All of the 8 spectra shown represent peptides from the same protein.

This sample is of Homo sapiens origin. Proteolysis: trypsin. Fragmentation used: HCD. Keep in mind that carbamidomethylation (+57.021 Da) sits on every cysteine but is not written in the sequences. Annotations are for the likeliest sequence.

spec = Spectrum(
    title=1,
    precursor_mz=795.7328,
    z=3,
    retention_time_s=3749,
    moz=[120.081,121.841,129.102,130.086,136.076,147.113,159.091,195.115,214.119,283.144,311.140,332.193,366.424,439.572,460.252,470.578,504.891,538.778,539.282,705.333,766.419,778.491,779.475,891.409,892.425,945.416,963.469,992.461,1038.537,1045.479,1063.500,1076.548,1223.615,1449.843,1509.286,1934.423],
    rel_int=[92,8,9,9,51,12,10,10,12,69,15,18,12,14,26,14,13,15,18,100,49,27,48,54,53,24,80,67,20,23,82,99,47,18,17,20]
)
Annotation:
mz,ion
705.333,y(6)
1076.548,b(9)
120.081,Imm-F
1063.500,y(9)
963.469,b(8)
283.144,a(2)
992.461,y(8)
891.409,y(7)
892.425,b(7)
136.076,Imm-Y
1223.615,b(10)
460.252,y(4)
1045.479,y(9)-H2O
539.282,b(9)²⁺ isotope
332.193,y(3)
311.140,b(2)
538.778,b(9)²⁺
214.119,int. NV
147.113,y(1)
159.091,Imm-W
130.086,y(1)-NH3
129.102,y(1)-H2O
Ranking:
#1 YFPDRNVALFVATWNMQGQK (99%)

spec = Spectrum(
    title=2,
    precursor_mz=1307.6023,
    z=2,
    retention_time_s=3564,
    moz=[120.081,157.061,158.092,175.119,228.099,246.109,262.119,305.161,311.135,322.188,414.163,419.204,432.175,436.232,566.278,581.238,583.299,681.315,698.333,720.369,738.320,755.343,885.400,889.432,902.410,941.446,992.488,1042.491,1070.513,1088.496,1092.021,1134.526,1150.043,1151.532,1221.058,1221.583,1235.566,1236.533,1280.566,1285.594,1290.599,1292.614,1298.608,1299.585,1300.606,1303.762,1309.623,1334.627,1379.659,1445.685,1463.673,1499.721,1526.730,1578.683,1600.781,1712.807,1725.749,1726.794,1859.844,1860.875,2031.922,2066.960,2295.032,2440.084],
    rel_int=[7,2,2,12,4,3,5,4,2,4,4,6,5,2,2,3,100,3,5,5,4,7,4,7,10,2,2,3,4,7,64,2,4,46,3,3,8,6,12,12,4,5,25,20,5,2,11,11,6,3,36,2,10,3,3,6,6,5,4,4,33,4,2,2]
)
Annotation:
mz,ion
583.299,y(4)
1092.021,y(17)²⁺
1151.532,b(11)
1463.673,y(11)
2031.922,b(18)
1298.608,p-H2O²⁺
175.119,y(1)
1280.566,b(12)
1334.627,y(10)
902.410,y(7)
1526.730,b(14)
1235.566,y(9)
1088.496,y(8)
755.343,y(6)
120.081,Imm-F
889.432,b(9)
1379.659,b(13)
419.204,y(3)-NH3
1725.749,y(13)
1712.807,b(15)
262.119,int. FN
432.175,b(5)
698.333,y(5)
305.161,y(2)-NH3
885.400,y(7)-NH3
738.320,y(6)-NH3
1859.844,b(16)
322.188,y(2)
228.099,b(3)-H2O
2066.960,y(16)-NH3
414.163,b(5)-H2O
681.315,b(13)-H2O²⁺
246.109,b(3)
1042.491,y(16)²⁺
1445.685,y(11)-H2O
1578.683,y(12)
158.092,y(1)-NH3
2440.084,b(21)
436.232,y(3)
941.446,y(14)²⁺
1134.526,b(11)-NH3
566.278,y(4)-NH3
157.061,b(2)-H2O
Ranking:
#1 SSAADVTTRFDEVFWFGDFNFR (99%)

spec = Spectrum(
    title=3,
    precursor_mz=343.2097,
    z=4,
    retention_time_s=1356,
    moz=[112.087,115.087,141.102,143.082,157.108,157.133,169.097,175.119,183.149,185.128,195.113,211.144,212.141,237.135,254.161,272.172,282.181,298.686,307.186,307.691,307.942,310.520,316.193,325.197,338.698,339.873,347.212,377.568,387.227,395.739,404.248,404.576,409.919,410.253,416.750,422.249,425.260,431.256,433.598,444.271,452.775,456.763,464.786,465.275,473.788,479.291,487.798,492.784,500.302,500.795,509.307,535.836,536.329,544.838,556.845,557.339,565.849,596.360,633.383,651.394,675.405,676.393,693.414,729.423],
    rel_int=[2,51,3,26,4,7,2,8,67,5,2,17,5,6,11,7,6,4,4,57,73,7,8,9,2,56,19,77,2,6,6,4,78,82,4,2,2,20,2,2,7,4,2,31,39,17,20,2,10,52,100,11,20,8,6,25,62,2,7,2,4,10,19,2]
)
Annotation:
mz,ion
509.307,y(9)²⁺
410.253,y(11)³⁺ isotope
409.919,y(11)³⁺
377.568,y(10)³⁺
307.942,y(11)⁴⁺ isotope
183.149,int. PI-CO
565.849,y(10)²⁺
307.691,y(11)⁴⁺
339.873,y(9)³⁺
500.795,y(9)-NH3²⁺
115.087,a(2)
473.788,y(8)²⁺
465.275,y(8)-NH3²⁺
143.082,b(2)
557.339,y(10)-NH3²⁺
347.212,y(6)²⁺
693.414,y(6)
211.144,int. PI
254.161,y(2)-H2O
676.393,y(6)-NH3
325.197,int. APR
316.193,y(8)³⁺
175.119,y(1)
272.172,y(2)
157.133,int. IA-CO
282.181,int. API
212.141,a(3)
185.128,int. IA
157.108,y(1)-H2O
416.750,y(7)-NH3²⁺
298.686,y(5)²⁺
675.405,int. PRPPAR
141.102,int. AP-CO
195.113,int. PP
433.598,y(12)³⁺
112.087,Imm-R-NH3
169.097,int. AP
422.249,int. APRP
338.698,y(6)-NH3²⁺
425.260,y(7)²⁺
596.360,y(5)
Ranking:
#1 AAPIAPRPPARPR (99%)

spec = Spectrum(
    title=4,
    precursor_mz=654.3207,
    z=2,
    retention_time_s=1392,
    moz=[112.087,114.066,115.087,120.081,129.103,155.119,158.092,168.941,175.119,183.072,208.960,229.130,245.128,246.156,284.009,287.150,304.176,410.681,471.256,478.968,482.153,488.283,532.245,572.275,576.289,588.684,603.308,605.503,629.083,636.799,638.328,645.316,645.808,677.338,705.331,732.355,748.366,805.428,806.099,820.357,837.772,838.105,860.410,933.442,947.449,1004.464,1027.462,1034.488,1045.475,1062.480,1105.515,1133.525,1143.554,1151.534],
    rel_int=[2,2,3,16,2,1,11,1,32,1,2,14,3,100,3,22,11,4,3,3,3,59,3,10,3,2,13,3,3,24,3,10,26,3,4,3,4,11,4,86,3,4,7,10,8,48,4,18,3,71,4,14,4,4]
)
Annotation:
mz,ion
246.156,y(2)
820.357,b(7)
1062.480,b(9)
488.283,y(4)
1004.464,y(9)
175.119,y(1)
645.808,p-NH3²⁺
287.150,b(2)-NH3
1034.488,a(9)
120.081,Imm-F
1133.525,b(10)
229.130,y(2)-NH3
603.308,y(5)
304.176,b(2)
158.092,y(1)-NH3
645.316,p-H2O²⁺
933.442,b(8)
572.275,y(10)-NH3²⁺
947.449,y(8)
860.410,y(7)
705.331,b(6)
410.681,b(7)²⁺
677.338,a(6)
732.355,y(6)
576.289,b(5)
471.256,y(4)-NH3
112.087,Imm-R-NH3
Ranking:
#1 FRGSQEDLEAR (99%)

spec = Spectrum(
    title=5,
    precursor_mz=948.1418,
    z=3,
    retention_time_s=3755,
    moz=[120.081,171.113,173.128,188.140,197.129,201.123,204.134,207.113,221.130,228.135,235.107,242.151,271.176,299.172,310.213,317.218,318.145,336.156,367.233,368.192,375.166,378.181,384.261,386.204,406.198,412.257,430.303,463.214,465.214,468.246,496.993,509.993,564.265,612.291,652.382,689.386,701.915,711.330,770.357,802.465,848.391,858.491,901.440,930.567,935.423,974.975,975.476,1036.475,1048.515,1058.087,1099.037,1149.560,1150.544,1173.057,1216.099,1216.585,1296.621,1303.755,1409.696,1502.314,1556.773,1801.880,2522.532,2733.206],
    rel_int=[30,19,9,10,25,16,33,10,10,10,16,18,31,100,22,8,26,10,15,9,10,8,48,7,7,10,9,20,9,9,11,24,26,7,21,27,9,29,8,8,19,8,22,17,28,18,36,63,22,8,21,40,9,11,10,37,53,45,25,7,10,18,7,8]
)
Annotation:
mz,ion
299.172,b(4)
1036.475,y(10)
1296.621,y(12)
384.261,a(5)
1149.560,y(11)
975.476,y(18)²⁺ isotope
204.134,y(2)
271.176,a(4)
120.081,Imm-F
711.330,y(7)
935.423,y(9)
318.145,int. SFT-H2O
564.265,y(6)
1409.696,y(13)
1048.515,y(19)²⁺
901.440,y(17)²⁺
1099.037,y(20)²⁺
463.214,y(5)
848.391,y(8)
171.113,int. LG
242.151,b(3)
1801.880,y(17)
974.975,y(18)²⁺
235.107,int. SF
201.123,int. IS
412.257,b(5)
1216.099,y(22)²⁺
336.156,int. SFT
1556.773,y(14)
207.113,int. SF-CO
173.128,int. IS-CO
Ranking:
#1 GALGISFTFFGTSFLFITSHFTSGDGK (99%)

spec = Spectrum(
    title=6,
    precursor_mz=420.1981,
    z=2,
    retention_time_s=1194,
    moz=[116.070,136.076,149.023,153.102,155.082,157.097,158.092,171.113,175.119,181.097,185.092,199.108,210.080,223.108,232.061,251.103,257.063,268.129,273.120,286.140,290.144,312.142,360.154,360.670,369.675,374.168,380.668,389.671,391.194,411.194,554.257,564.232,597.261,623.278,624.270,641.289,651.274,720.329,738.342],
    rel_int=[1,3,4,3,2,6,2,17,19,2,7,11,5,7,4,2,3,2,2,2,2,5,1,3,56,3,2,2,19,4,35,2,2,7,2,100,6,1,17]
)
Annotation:
mz,ion
641.289,y(5)
369.675,y(6)²⁺
554.257,y(4)
175.119,y(1)
391.194,y(3)
171.113,a(2)
738.342,y(6)
199.108,b(2)
623.278,y(5)-H2O
223.108,int. SY-CO
185.092,int. PS
157.097,int. PS-CO
312.142,y(5)-H2O²⁺
411.194,p-H2O²⁺
360.670,y(6)-H2O²⁺
374.168,y(3)-NH3
136.076,Imm-Y
273.120,y(2)-NH3
251.103,int. SY
290.144,y(2)
181.097,b(2)-H2O
158.092,y(1)-NH3
268.129,b(3)-H2O
564.232,int. PSYTD
286.140,b(3)
720.329,y(6)-H2O
Ranking:
#1 TPSYTDR (99%)

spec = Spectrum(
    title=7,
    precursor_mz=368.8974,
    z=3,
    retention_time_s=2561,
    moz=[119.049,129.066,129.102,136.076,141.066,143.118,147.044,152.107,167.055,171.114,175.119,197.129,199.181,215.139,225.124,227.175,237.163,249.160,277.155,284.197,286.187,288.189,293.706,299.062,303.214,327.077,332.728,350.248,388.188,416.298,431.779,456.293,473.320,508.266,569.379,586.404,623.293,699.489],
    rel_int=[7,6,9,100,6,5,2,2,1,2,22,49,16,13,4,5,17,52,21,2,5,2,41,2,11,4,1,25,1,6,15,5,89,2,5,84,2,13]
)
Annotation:
mz,ion
136.076,Imm-Y
473.320,y(4)
586.404,y(5)
249.160,int. LY-CO
293.706,y(5)²⁺
350.248,y(6)²⁺
175.119,y(1)
277.155,int. LY
237.163,y(4)²⁺
199.181,int. LL-CO
431.779,y(7)²⁺
215.139,a(2)
699.489,y(6)
303.214,y(2)
416.298,y(3)
456.293,y(4)-NH3
227.175,int. LL
569.379,y(5)-NH3
143.118,int. LG-CO
286.187,y(2)-NH3
225.124,b(2)-H2O
288.189,y(7)³⁺
284.197,int. LLG
171.114,int. LG
388.188,b(3)-H2O
Ranking:
#1 ELYLLGIKR (99%)

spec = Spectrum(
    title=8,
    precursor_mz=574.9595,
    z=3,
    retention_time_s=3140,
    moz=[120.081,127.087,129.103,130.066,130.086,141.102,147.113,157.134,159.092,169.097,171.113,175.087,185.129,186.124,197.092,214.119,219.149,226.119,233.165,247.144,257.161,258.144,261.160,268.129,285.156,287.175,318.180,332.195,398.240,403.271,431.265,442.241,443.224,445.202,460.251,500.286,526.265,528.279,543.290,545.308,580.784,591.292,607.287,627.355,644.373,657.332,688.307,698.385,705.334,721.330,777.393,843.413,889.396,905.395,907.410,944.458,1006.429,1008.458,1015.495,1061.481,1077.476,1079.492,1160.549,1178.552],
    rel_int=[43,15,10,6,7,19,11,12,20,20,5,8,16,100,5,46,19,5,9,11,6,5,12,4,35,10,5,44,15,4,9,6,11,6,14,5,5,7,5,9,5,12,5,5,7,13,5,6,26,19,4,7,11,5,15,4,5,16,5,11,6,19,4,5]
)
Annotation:
mz,ion
186.124,a(2)
214.119,b(2)
332.195,y(3)
120.081,Imm-F
285.156,b(3)
159.092,Imm-W
721.330,y(6)
219.149,int. FV-CO
1079.492,y(9)
1008.458,y(8)
185.129,int. AL
398.240,b(4)
907.410,y(7)
460.251,y(4)
657.332,y(6)-CH4SO
157.134,int. AL-CO
261.160,int. LF
1061.481,y(9)-H2O
443.224,y(4)-NH3
247.144,int. FV
147.113,y(1)
129.103,y(1)-H2O
431.265,int. VALF
545.308,b(5)
233.165,int. LF-CO
644.373,b(6)
843.413,y(7)-CH4SO
130.086,y(1)-NH3
528.279,b(5)-NH3
442.241,y(4)-H2O
257.161,a(3)
698.385,b(7)-NH3
318.180,int. FVA
607.287,y(5)
258.144,y(2)-NH3
543.290,y(5)-CH4SO
171.113,int. VA
627.355,b(6)-NH3
580.784,y(10)-H2O²⁺
197.092,b(2)-NH3
1178.552,y(10)
1015.495,y(9)-CH4SO
944.458,y(8)-CH4SO
268.129,b(3)-NH3
1160.549,y(10)-H2O
Ranking:
#1 NVALFVATWNM[Oxidation]QGQK (98%)

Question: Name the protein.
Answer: Phosphatidylinositol polyphosphate 5-phosphatase type IV (INPP5E, Q9NRR6).

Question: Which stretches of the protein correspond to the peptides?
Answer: AAPIAPRPPARPR (67-79), FRGSQEDLEAR (96-106), YFPDRNVALFVATWNMQGQK (293-312), NVALFVATWNMQGQK (298-312), GALGISFTFFGTSFLFITSHFTSGDGK (405-431), SSAADVTTRFDEVFWFGDFNFR (460-481), TPSYTDR (551-557), ELYLLGIKR (612-620).

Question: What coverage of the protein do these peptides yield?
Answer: The sequence coverage is 109 of 644 residues, equal to 17%.